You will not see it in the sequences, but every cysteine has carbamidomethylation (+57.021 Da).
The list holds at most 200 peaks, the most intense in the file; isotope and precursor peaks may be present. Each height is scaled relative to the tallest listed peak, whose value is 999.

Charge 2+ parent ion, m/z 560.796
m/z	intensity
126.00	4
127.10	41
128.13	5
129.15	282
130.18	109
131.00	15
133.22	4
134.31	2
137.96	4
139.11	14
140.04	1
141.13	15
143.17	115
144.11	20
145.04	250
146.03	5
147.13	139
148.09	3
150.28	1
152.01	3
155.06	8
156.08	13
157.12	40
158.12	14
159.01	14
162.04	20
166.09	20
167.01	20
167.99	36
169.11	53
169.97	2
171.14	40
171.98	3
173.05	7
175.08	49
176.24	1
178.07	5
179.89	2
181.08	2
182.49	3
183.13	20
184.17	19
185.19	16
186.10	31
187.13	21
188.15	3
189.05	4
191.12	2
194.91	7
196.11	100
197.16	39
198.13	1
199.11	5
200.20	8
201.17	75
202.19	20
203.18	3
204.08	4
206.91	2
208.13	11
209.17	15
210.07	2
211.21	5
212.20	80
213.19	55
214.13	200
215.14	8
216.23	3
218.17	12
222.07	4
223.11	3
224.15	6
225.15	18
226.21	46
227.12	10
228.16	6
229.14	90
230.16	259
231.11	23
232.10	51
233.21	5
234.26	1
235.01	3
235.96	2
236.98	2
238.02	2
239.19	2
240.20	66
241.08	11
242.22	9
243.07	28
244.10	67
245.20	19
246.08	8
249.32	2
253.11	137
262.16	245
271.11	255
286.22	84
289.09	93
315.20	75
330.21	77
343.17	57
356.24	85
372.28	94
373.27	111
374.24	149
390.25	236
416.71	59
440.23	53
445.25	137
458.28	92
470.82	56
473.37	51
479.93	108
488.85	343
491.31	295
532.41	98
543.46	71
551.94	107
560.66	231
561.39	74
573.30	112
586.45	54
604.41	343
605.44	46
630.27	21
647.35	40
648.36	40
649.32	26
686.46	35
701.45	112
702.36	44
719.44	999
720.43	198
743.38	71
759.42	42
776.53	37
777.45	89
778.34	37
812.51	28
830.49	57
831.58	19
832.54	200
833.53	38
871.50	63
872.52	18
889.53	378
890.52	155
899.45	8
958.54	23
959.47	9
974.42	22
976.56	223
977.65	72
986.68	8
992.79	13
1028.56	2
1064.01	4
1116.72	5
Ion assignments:
147.13 → y1
262.16 → y2
390.25 → y3
491.31 → y4
604.41 → y5
719.44 → y6
832.54 → y7
889.53 → y8
445.25 → y8(2+)
976.56 → y9
488.85 → y9(2+)
532.41 → y10(2+)
145.04 → b2
232.10 → b3
289.09 → b4
630.27 → b7
974.42 → b10
129.15 → y1-H2O
244.10 → y2-H2O
372.28 → y3-H2O
373.27 → y3-NH3
473.37 → y4-H2O
586.45 → y5-H2O
701.45 → y6-H2O
871.50 → y8-H2O
958.54 → y9-H2O
127.10 → b2-H2O
214.13 → b3-H2O
271.11 → b4-H2O
374.24 → a5
551.94 → p-H2O(2+)
605.44 → y5 M+1
720.43 → y6 M+1
833.53 → y7 M+1
890.52 → y8 M+1
959.47 → y9-H2O M+1
977.65 → y9 M+1
ID: GSSGIDLTKDK
ID confidence: 0.99
Chemical formula: C46H81N13O19
Bond coverage: 10 of 10
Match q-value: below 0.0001
Protein's organism: Mycolicibacterium smegmatis
Neutral mass: 1119.577 Da
Order taken from the database: none

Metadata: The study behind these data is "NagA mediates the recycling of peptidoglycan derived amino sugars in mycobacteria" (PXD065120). Organism(s): Mycolicibacterium smegmatis. Sample details: material: whole cells; medium: Middlebrook 7H9; time: mid-exponential phase (OD600 0.8); genotype: nagA deletion mutant. The enzyme used for digestion was trypsin. Acquisition was done on Orbitrap Fusion. Expect fragment mass errors of up to 0.5 m/z.